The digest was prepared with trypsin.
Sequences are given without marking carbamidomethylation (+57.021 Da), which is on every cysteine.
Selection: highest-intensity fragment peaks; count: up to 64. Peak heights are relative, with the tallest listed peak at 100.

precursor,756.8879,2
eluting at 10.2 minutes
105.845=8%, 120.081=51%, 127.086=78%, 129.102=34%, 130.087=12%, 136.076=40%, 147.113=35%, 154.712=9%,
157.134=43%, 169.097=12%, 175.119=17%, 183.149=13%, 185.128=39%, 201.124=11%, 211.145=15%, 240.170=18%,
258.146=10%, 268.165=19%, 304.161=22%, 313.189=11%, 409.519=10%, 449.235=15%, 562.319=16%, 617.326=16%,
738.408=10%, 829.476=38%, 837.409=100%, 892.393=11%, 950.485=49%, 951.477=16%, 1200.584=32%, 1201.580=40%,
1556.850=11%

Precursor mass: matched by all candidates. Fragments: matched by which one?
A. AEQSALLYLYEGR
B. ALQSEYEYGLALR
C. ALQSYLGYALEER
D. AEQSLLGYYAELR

Option C: ALQSYLGYALEER.

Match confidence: 0.99
Fragment matches:
- immonium Y, 136.076
- a2, 157.134
- y1, 175.119
- b2, 185.128
- y2, 304.161
- b3, 313.189
- y5, 617.326
- y7, 837.409
- y8, 950.485
- y10, 1200.584
- y10 M+1, 1201.580